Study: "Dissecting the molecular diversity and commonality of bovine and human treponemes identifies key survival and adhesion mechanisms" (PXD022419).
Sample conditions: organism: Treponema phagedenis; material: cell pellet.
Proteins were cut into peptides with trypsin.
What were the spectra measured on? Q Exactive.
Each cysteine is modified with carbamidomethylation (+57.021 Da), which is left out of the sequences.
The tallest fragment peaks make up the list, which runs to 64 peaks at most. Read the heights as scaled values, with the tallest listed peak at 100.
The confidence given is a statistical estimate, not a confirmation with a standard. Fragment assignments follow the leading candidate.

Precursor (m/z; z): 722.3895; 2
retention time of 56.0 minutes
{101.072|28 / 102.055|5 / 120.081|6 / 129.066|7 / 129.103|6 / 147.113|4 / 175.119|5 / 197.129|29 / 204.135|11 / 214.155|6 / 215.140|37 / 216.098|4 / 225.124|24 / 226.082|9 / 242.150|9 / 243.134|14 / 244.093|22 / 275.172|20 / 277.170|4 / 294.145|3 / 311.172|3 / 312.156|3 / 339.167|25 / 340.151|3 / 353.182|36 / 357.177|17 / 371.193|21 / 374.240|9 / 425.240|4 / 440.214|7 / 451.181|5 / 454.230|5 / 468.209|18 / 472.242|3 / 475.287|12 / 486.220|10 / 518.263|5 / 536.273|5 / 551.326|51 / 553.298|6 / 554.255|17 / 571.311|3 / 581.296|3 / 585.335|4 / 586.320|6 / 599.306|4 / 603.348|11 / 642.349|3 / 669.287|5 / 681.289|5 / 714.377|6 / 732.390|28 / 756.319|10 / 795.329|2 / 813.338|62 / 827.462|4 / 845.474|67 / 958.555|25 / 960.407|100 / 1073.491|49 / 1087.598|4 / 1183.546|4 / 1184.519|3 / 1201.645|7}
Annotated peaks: 845.474 is y8 | 215.140 is a2 | 101.072 is immonium Q | 732.390 is y7 | 339.167 is b3-18 | 958.555 is y9 | 225.124 is b2-18 | 244.093 is internal NE | 275.172 is y3 | 468.209 is b4-18 | 357.177 is b3 | 243.134 is b2 | 475.287 is y5 | 603.348 is y6 | 204.135 is y2 | 486.220 is b4 | 374.240 is y4 | 226.082 is internal NE-18 | 1201.645 is y11 | 129.066 is internal AG | 586.320 is y6-17 | 714.377 is y7-18 | 129.103 is y1-18 | 102.055 is a1 | 1087.598 is y10 | 147.113 is y1 | 216.098 is internal NE-28 | 599.306 is b5 | 585.335 is y6-18 | 827.462 is y8-18 | 571.311 is a5 | 472.242 is internal LEQT | 340.151 is b3-17 | 581.296 is b5-18
Best hit: ELNEILEQTVAGK, probability 99%
PTMs: none; Calculated mass: 1442.7617 Da; Precursor error: +1.9 ppm; Bond coverage: 11 of 12; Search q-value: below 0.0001; Measured neutral mass: 1442.764 Da; Order taken from the database: E1-L2
Probably co-isolated: ELQIFGSDYDTR (2+, m/z 722.34): 175.119 is y1 | 371.193 is b3 | 554.255 is y4 | 669.287 is y5 | 756.319 is y6 | 813.338 is y7 | 960.407 is y8 | 1073.491 is y9